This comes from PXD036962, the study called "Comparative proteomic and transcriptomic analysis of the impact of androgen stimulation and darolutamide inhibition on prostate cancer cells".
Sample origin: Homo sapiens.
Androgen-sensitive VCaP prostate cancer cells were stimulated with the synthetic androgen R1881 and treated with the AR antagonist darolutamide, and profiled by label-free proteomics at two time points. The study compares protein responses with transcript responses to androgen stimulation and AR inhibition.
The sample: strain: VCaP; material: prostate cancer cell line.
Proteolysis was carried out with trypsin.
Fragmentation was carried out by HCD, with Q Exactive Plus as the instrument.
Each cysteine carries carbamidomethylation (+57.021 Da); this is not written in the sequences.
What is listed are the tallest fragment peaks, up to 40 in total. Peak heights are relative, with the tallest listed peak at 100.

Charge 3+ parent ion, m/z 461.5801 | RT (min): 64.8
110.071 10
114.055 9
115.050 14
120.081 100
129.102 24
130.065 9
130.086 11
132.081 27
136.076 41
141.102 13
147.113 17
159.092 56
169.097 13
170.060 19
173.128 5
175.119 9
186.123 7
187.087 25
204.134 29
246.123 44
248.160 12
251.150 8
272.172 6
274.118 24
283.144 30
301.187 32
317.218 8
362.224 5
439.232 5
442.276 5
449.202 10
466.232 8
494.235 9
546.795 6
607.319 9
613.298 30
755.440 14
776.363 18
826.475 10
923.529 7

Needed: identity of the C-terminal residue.
Lysine, i.e. K.

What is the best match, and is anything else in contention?
SWWPATSHIIGK
Probability correct: 98%

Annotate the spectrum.
110.07 [immonium H] | 129.10 [y1-H2O] | 130.09 [y1-NH3] | 147.11 [y1] | 159.09 [immonium W] | 186.12 [y2-H2O] | 204.13 [y2] | 246.12 [a2] | 274.12 [b2] | 317.22 [y3] | 439.23 [TSHI internal] | 494.24 [PATSH internal] | 546.80 [y10-NH3++] | 607.32 [PATSHI internal] | 755.44 [y7] | 826.48 [y8] | 923.53 [y9]